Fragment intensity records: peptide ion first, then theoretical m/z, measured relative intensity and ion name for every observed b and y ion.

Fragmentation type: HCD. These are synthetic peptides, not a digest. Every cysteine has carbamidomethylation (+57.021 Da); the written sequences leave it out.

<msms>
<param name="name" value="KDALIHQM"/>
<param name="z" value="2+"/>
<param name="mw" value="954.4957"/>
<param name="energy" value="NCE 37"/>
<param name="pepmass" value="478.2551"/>
<mass_to_charge>150.058 244.129 278.117 315.166 339.700 403.730 415.176 428.250 528.260 541.334 641.344 678.393 712.381 827.408</mass_to_charge>
<intensity>14 20 26 9 19 5 100 16 12 25 5 32 10 14</intensity>
<label>"y1" "b2" "y2" "b3" "b6²⁺" "b7²⁺" "y3" "b4" "y4" "b5" "y5" "b6" "y6" "y7"</label>
</msms>

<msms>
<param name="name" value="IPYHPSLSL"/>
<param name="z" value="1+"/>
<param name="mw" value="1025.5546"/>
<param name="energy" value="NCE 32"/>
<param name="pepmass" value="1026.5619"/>
<mass_to_charge>211.144 219.134 332.218 374.207 511.266 516.303 653.362 695.351 808.435 816.425 895.467 913.478</mass_to_charge>
<intensity>6 4 4 7 100 39 27 11 17 5 10 30</intensity>
<label>"b2" "y2" "y3" "b3" "b4" "y5" "y6" "b6" "b7" "y7" "b8" "y8"</label>
</msms>

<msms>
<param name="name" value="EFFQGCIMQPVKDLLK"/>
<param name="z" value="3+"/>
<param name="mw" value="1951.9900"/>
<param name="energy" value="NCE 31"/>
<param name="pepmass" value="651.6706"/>
<mass_to_charge>147.113 260.197 277.118 373.281 406.766 488.308 536.315 592.857 616.403 672.873 701.383 715.471 765.413 812.524 838.947 940.583 1071.623 1184.707</mass_to_charge>
<intensity>19 3 24 11 11 7 11 13 7 16 100 2 32 74 38 9 23 6</intensity>
<label>"y1" "y2" "b2" "y3" "y7²⁺" "y4" "y9²⁺" "y10²⁺" "y5" "y11²⁺" "y12²⁺" "y6" "y13²⁺" "y7" "y14²⁺" "y8" "y9" "y10"</label>
</msms>

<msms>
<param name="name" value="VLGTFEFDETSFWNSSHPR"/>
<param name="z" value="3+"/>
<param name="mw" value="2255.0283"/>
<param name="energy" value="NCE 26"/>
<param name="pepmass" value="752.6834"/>
<mass_to_charge>175.119 213.160 270.181 272.172 371.229 409.231 442.212 496.263 559.262 583.295 609.786 647.340 674.307 697.338 731.821 805.355 869.876 883.417 943.411 993.935 1022.445 1030.485 1078.987 1117.517 1218.565 1347.608 1462.635</mass_to_charge>
<intensity>3 27 6 18 3 2 1 4 2 6 1 1 4 10 7 21 19 12 26 9 100 6 11 8 6 4 3</intensity>
<label>"y1" "b2" "b3" "y2" "b4" "y3" "y7²⁺" "y4" "y9²⁺" "y5" "y10²⁺" "b6" "y11²⁺" "y6" "y12²⁺" "y13²⁺" "y14²⁺" "y7" "y15²⁺" "y16²⁺" "y17²⁺" "y8" "y18²⁺" "y9" "y10" "y11" "y12"</label>
</msms>

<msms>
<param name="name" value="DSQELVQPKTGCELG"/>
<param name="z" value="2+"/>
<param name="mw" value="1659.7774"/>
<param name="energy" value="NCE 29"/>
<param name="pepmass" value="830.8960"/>
<mass_to_charge>189.123 203.066 331.125 460.167 478.197 573.251 636.266 672.320 736.838 764.361 773.383 793.380 800.378 861.413 897.431 989.472 1088.541 1126.574 1201.625 1330.667 1472.669</mass_to_charge>
<intensity>7 3 11 55 1 43 4 29 2 7 1 1 6 100 5 16 24 2 11 5 2</intensity>
<label>"y2" "b2" "b3" "b4" "y4" "b5" "y6" "b6" "b13²⁺" "y7" "y14²⁺" "b14²⁺" "b7" "y8" "b8" "y9" "y10" "b10" "y11" "y12" "b13"</label>
</msms>

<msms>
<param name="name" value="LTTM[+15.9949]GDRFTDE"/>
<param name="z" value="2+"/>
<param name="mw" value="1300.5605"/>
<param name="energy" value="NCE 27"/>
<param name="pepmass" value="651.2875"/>
<mass_to_charge>148.060 215.139 263.087 316.187 364.135 420.180 463.222 469.724 493.698 520.244 544.222 577.761 594.745 635.271 667.305 782.332 791.372 839.353 938.440 986.388 1039.488 1087.436 1154.515 1188.484</mass_to_charge>
<intensity>25 45 46 5 12 2 5 3 13 9 100 27 26 3 12 9 9 81 10 42 17 68 8 22</intensity>
<label>"y1" "b2" "y2" "b3" "y3" "y7²⁺" "b4" "b8²⁺" "y8²⁺" "b5" "y9²⁺" "b10²⁺" "y10²⁺" "b6" "y5" "y6" "b7" "y7" "b8" "y8" "b9" "y9" "b10" "y10"</label>
</msms>

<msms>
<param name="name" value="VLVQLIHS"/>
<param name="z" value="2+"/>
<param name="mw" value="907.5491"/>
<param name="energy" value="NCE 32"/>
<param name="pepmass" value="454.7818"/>
<mass_to_charge>213.160 235.142 243.109 312.228 348.706 356.193 469.277 553.371 597.336 696.404 809.488</mass_to_charge>
<intensity>78 4 100 3 4 26 25 2 33 70 16</intensity>
<label>"b2" "y4²⁺" "y2" "b3" "y6²⁺" "y3" "y4" "b5" "y5" "y6" "y7"</label>
</msms>

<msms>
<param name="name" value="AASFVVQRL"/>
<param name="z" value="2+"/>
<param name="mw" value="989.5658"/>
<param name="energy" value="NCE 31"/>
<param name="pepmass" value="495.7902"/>
<mass_to_charge>143.081 230.114 288.203 307.703 377.182 381.237 416.262 430.243 476.250 515.330 614.398 761.467 848.499 859.478 919.536</mass_to_charge>
<intensity>35 18 9 3 4 3 29 3 4 100 94 34 52 1 5</intensity>
<label>"b2" "b3" "y2" "y5²⁺" "b4" "y6²⁺" "y3" "b8²⁺" "b5" "y4" "y5" "y6" "y7" "b8" "y8"</label>
</msms>

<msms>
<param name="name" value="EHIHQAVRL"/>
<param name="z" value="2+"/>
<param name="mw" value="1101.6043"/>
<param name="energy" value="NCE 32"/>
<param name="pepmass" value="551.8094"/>
<mass_to_charge>132.102 267.109 288.203 362.217 380.193 418.759 458.309 486.262 487.288 586.367 723.426 836.510</mass_to_charge>
<intensity>4 69 4 11 29 7 11 18 13 42 100 57</intensity>
<label>"y1" "b2" "y2" "y6²⁺" "b3" "y7²⁺" "y4" "b8²⁺" "y8²⁺" "y5" "y6" "y7"</label>
</msms>

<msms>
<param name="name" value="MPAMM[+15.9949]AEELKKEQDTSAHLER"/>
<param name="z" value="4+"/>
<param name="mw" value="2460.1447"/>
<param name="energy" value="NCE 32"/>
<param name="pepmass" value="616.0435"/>
<mass_to_charge>175.119 229.101 277.656 300.138 304.162 313.174 356.690 407.214 417.246 438.553 481.251 518.946 554.305 593.278 625.342 628.653 657.326 677.665 712.374 721.345 745.024 777.375 777.915 813.421 842.437 906.958 928.448 942.477 1015.994 1056.507 1081.514 1185.549</mass_to_charge>
<intensity>19 3 14 24 6 4 4 30 21 3 6 6 26 14 14 4 29 23 20 64 33 100 9 17 6 17 16 34 4 6 11 7</intensity>
<label>"y1" "b2" "y4²⁺" "b3" "y2" "y5²⁺" "y6²⁺" "y7²⁺" "y3" "y11³⁺" "y12³⁺" "y13³⁺" "y4" "y10²⁺" "y5" "y16³⁺" "y11²⁺" "y17³⁺" "y6" "y18³⁺" "y19³⁺" "y20³⁺" "y13²⁺" "y7" "y14²⁺" "y15²⁺" "y8" "y16²⁺" "y17²⁺" "y9" "y18²⁺" "y10"</label>
</msms>